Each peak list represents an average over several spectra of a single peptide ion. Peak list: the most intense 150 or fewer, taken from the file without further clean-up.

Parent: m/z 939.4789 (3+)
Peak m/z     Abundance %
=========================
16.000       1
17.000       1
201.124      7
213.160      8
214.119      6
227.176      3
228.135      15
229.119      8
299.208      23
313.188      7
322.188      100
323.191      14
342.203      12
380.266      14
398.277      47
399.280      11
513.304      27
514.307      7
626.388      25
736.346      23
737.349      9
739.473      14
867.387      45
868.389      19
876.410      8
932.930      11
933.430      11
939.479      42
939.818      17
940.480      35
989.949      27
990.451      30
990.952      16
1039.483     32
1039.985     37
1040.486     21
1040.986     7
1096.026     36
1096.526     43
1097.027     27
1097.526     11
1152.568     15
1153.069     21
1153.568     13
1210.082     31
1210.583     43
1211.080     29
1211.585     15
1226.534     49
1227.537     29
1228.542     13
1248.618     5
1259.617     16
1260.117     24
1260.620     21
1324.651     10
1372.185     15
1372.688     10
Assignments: 201.124 int DI-CO | 213.160 int LV | 214.119 int VN | 227.176 int IL | 229.119 int DI | 299.208 b3 | 322.188 y2 | 323.191 y2 13C | 342.203 int DIL | 380.266 b4-H2O | 398.277 b4 | 399.280 b4 13C | 513.304 b5 | 514.307 b5 13C | 626.388 b6 | 736.346 y6 | 737.349 y6 13C | 739.473 b7 | 867.387 y7 | 868.389 y7 13C | 932.930 y18(2+) | 933.430 y18(2+) 13C | 939.479 prec(3+) | 939.818 prec(3+) 13C | 989.949 y19(2+) | 990.451 y19(2+) 13C | 990.952 y19(2+) 13C2 | 1039.483 y20(2+) | 1039.985 y20(2+) 13C | 1040.486 y20(2+) 13C2 | 1040.986 y20(2+) 13C3 | 1096.026 y21(2+) | 1096.526 y21(2+) 13C | 1097.027 y21(2+) 13C2 | 1097.526 y21(2+) 13C3 | 1152.568 y22(2+) | 1153.069 y22(2+) 13C | 1153.568 y22(2+) 13C2 | 1210.082 y23(2+) | 1210.583 y23(2+) 13C | 1211.080 y23(2+) 13C2 | 1211.585 y23(2+) 13C3 | 1226.534 y10 | 1227.537 y10 13C | 1228.542 y10 13C2 | 1259.617 y24(2+) | 1260.117 y24(2+) 13C | 1260.620 y24(2+) 13C2
ID: LGKVDILVNNAGGGGPKPFDMPMADFR
ID confidence: fairly high, 90%
Mods: none
Theoretical neutral mass: 2815.4149 Da
Protein match: 7alpha-hydroxysteroid dehydrogenase (hdhA, P0AET8)
Location: 86-112
Species: Escherichia coli
Order taken from the database: L1-K3, N10-K17, P18-D20, P22-D25, F26-R27

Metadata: Sample: Escherichia coli. Dissociation method: HCD.